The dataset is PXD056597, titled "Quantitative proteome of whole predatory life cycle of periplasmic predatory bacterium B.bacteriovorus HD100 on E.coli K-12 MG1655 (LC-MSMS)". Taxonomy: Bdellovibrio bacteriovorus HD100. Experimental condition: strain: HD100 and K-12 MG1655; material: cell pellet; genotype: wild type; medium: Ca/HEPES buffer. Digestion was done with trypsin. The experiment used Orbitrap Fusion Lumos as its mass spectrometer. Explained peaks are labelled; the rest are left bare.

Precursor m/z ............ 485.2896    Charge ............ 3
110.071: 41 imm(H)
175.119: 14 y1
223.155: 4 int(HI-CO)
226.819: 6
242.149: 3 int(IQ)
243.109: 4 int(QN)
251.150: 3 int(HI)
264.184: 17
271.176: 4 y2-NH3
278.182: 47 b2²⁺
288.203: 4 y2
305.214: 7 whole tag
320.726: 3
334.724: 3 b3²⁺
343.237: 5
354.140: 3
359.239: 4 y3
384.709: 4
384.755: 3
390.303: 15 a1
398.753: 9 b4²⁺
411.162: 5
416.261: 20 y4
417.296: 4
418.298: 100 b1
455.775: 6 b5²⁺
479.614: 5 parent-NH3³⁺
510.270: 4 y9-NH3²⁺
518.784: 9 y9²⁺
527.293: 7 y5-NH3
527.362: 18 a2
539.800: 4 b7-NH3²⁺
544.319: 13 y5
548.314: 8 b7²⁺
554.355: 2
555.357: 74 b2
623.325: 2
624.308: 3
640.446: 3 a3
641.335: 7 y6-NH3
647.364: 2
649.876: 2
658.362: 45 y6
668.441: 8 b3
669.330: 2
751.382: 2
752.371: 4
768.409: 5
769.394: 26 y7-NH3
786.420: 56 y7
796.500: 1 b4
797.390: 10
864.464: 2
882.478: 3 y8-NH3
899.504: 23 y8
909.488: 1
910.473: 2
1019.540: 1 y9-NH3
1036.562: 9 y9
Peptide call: [TMTpro]-LHIQNQGALR (confident)
Modified residues: a TMTpro tag on the N-terminus
Error: -1.1 ppm
Cleavages seen: 9 of 9
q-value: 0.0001
Protein match: Iron-sulfur cluster-binding protein (Bd2614, Q6MK02)
Position in protein: 378-387
Neutral mass: 1452.847 Da
Residues the ladder does not order: none